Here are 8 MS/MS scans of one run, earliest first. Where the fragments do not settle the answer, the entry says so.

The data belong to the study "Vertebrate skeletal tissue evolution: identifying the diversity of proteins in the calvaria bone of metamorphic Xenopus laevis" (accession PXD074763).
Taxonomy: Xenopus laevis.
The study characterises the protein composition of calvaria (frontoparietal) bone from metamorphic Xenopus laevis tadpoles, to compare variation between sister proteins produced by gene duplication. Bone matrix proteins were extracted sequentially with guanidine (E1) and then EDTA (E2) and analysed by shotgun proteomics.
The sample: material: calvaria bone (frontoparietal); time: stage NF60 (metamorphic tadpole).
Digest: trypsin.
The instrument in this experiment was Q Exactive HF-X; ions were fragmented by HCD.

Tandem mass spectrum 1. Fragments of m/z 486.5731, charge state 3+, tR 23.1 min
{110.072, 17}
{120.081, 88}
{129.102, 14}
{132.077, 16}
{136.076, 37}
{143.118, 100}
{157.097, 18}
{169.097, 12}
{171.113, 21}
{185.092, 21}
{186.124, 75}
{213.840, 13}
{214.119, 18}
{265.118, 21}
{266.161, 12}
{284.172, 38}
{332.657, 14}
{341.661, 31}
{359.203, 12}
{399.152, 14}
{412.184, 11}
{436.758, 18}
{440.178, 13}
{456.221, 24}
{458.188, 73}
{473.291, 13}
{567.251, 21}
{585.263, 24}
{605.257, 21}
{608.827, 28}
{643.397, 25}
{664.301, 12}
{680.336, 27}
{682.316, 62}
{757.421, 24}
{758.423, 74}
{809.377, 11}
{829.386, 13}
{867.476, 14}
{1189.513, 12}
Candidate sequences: {"GLPSGTNFPEGDHK picked at isotope +2": "85%", "GLPSGTN[Deamidated]FPEGDHK picked at isotope +1": "5%"}
Mods: none
Elemental formula: C63H94N18O22
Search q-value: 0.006
Explained peaks under the best match: [(284.172, "y2+"), (456.221, "y4+"), (585.263, "y5+"), (682.316, "y6+"), (341.661, "y6++"), (829.386, "y7+"), (171.113, "b2+"), (129.102, "y1-H2O+"), (266.161, "y2-H2O+"), (567.251, "y5-H2O+"), (664.301, "y6-H2O+"), (332.657, "y6-H2O++"), (143.118, "a2+"), (157.097, "int(PS-CO)"), (185.092, "int(PS)"), (399.152, "int(PEGD)"), (110.072, "imm H"), (120.081, "imm F")]

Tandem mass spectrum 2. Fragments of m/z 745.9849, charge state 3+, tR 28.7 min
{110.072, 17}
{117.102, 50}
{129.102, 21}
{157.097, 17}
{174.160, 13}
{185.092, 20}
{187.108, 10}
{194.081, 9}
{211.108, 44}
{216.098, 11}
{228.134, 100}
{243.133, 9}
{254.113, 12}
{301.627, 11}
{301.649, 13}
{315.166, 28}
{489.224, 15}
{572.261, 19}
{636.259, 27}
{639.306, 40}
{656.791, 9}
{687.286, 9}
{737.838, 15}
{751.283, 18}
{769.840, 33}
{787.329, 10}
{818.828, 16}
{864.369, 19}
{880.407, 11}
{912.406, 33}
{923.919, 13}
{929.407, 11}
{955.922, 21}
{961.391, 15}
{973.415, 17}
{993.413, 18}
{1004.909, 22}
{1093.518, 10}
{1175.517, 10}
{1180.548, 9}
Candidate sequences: {"VQSPSTPEHS[Phospho]IEIDM[Oxidation]GPC[Carbamidomethyl]R": "98%"}
Mods: phosphorylation on S10, oxidation on M15 and carbamidomethylation on C18
Elemental formula: C88H143N26O36PS2
Mass error: -0.4 ppm
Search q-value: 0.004
Explained peaks: [(489.224, "y4+"), (636.259, "y5+"), (751.283, "y6+"), (864.369, "y7+"), (993.413, "y8+"), (818.828, "y13++"), (961.391, "y16++"), (1004.909, "y17++"), (228.134, "b2+"), (315.166, "b3+"), (572.261, "y5-CH4SO+"), (687.286, "y6-CH4SO+"), (1175.517, "y10-H3PO4+"), (656.791, "y11-H3PO4++"), (769.840, "y13-H3PO4++"), (912.406, "y16-H3PO4++"), (955.922, "y17-H3PO4++"), (211.108, "b2-NH3+"), (157.097, "int(SP-CO)"), (185.092, "int(SP)"), (216.098, "int(QS)"), (243.133, "int(IE)"), (110.072, "imm H")]

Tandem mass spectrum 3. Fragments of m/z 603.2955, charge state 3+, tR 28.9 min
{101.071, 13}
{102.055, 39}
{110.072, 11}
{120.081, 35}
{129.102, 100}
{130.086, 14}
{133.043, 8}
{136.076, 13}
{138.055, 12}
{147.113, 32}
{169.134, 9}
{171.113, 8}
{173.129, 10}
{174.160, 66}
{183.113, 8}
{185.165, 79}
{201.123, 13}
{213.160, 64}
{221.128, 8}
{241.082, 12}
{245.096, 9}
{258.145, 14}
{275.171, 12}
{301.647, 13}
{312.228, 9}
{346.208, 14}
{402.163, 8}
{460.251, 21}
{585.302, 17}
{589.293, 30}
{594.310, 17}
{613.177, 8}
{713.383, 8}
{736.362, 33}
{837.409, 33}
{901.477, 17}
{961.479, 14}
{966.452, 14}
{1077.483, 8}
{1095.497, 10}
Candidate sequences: {"IVVTN[Deamidated]GQEETFENAQK": "95%"}
Mods: deamidation on N5
Elemental formula: C77H122N20O30
Mass error: +0.6 ppm
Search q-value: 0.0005
Explained peaks: [(147.113, "y1+"), (275.171, "y2+"), (346.208, "y3+"), (460.251, "y4+"), (589.293, "y5+"), (736.362, "y6+"), (837.409, "y7+"), (966.452, "y8+"), (1095.497, "y9+"), (213.160, "b2+"), (312.228, "b3+"), (713.383, "b7+"), (129.102, "y1-H2O+"), (130.086, "y1-NH3+"), (258.145, "y2-NH3+"), (1077.483, "y9-H2O+"), (185.165, "a2+"), (173.129, "int(VT-CO)"), (183.113, "int(VT-H2O)"), (201.123, "int(VT)"), (402.163, "int(TN[Deamidated]GQ)"), (101.071, "imm Q"), (102.055, "imm E"), (120.081, "imm F")]

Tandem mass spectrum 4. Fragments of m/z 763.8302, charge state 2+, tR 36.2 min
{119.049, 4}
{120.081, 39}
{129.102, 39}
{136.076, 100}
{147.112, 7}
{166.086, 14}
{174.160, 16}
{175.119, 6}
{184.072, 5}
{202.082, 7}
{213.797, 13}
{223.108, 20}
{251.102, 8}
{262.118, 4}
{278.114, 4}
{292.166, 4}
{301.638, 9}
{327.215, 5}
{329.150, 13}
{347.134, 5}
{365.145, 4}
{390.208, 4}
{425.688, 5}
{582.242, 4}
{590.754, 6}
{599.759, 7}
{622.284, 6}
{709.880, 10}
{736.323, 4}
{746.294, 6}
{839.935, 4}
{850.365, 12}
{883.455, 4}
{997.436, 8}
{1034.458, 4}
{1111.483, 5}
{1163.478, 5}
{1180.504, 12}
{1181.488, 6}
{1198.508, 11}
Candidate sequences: {"KYNSENNFNSYF": "99%"}
Mods: none
Elemental formula: C69H91N17O23
Mass error: -1.0 ppm
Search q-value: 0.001
Explained peaks: [(166.086, "y1+"), (329.150, "y2+"), (292.166, "b2+"), (622.284, "b5+"), (736.323, "b6+"), (850.365, "b7+"), (425.688, "b7++"), (997.436, "b8+"), (1111.483, "b9+"), (1198.508, "b10+"), (599.759, "b10++"), (1180.504, "b10-H2O+"), (1181.488, "b10-NH3+"), (590.754, "b10-H2O++"), (184.072, "int(NS-H2O)"), (202.082, "int(NS)"), (223.108, "int(SY-CO)"), (251.102, "int(SY)"), (262.118, "int(NF)"), (278.114, "int(YN)"), (347.134, "int(YNS-H2O)"), (365.145, "int(YNS)"), (120.081, "imm F"), (136.076, "imm Y")]

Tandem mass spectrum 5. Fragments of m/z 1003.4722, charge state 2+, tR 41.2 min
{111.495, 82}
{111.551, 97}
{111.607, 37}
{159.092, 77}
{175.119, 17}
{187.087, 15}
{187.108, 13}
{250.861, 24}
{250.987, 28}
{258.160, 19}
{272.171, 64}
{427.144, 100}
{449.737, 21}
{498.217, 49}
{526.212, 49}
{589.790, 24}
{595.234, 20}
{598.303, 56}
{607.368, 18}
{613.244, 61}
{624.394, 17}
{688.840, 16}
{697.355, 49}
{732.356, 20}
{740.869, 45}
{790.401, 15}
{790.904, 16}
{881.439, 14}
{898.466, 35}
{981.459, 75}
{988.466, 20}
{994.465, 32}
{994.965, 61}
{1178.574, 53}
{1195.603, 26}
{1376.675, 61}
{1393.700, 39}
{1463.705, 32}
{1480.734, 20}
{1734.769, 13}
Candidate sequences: {"C[Pyro-carbamidomethyl]PWVSPTPAENC[Carbamidomethyl]PVRPR": "70%"}
Explained peaks: [(175.119, "y1+"), (272.171, "y2+"), (624.394, "y5+"), (898.466, "y7+"), (1195.603, "y10+"), (598.303, "y10++"), (1393.700, "y12+"), (697.355, "y12++"), (1480.734, "y13+"), (740.869, "y13++"), (790.401, "y14++"), (427.144, "b3+"), (526.212, "b4+"), (613.244, "b5+"), (1734.769, "b15+"), (607.368, "y5-NH3+"), (881.439, "y7-NH3+"), (1178.574, "y10-NH3+"), (589.790, "y10-NH3++"), (1376.675, "y12-NH3+"), (688.840, "y12-NH3++"), (1463.705, "y13-NH3+"), (732.356, "y13-NH3++"), (595.234, "b5-H2O+"), (498.217, "a4+"), (994.465, "prec-H2O++"), (994.965, "prec-NH3++"), (187.108, "int(VS)"), (159.092, "imm W"), (790.904, "y14++ isotope")]

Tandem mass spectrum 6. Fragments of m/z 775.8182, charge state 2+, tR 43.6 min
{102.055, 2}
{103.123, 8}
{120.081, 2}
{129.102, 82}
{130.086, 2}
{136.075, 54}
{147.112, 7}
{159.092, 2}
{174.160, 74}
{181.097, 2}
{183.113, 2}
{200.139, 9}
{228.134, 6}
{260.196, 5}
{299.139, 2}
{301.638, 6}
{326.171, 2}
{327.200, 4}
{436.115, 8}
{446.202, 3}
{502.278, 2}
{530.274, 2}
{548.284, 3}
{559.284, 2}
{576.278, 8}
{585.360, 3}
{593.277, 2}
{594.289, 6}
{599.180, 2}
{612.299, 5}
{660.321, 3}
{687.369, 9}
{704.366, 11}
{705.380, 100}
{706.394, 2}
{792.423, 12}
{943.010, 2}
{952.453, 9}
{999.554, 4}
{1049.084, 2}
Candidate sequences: {"C[Pyro-carbamidomethyl]EYYC[Carbamidomethyl]SPGYQLK": "70%"}
Explained peaks: [(147.112, "y1+"), (260.196, "y2+"), (792.423, "y7+"), (952.453, "y8+"), (436.115, "b3+"), (599.180, "b4+"), (129.102, "y1-H2O+"), (130.086, "y1-NH3+"), (446.202, "int(PGYQ)"), (559.284, "int(PGYQL)"), (102.055, "imm E"), (136.075, "imm Y")]

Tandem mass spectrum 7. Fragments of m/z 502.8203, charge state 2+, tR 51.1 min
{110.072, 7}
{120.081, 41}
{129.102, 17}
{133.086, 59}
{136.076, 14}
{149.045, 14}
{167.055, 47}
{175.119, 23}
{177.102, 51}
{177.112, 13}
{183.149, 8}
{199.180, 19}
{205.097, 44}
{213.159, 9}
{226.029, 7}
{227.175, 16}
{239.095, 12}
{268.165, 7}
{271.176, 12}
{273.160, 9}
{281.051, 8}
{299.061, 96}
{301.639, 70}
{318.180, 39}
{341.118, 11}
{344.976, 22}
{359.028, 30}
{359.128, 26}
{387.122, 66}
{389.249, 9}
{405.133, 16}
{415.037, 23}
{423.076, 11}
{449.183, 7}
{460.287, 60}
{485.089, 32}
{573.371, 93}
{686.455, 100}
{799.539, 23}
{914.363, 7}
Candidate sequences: {"GFILLATLR picked at isotope +1": "99%"}
Mods: none
Elemental formula: C48H82N12O11
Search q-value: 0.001
Explained peaks: [(175.119, "y1+"), (389.249, "y3+"), (460.287, "y4+"), (573.371, "y5+"), (686.455, "y6+"), (799.539, "y7+"), (205.097, "b2+"), (318.180, "b3+"), (271.176, "y2-NH3+"), (177.102, "a2+"), (199.180, "int(IL-CO)"), (227.175, "int(IL)"), (120.081, "imm F")]

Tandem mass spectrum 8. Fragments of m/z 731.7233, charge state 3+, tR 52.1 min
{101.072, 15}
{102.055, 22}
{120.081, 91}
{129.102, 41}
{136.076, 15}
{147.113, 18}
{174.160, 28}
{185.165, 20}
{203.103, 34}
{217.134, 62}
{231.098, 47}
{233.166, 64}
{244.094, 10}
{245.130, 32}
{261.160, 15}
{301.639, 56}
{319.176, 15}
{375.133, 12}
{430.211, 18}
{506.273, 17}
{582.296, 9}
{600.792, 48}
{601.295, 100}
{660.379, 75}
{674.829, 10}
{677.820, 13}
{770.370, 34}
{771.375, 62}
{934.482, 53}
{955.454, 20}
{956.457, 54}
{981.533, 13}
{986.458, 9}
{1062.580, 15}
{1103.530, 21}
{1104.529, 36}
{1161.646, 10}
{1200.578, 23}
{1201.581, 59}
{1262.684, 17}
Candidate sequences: {"TEVNEMLITVKPSMIPSFR picked at isotope +1": "90%"}
Mods: none
Elemental formula: C97H162N24O29S2
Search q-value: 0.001
Explained peaks: [(506.273, "y4+"), (934.482, "y8+"), (1062.580, "y9+"), (1161.646, "y10+"), (1262.684, "y11+"), (981.533, "y17++"), (231.098, "b2+"), (245.130, "y4-NH3++"), (203.103, "a2+"), (375.133, "int(NEM)"), (102.055, "imm E"), (120.081, "imm F")]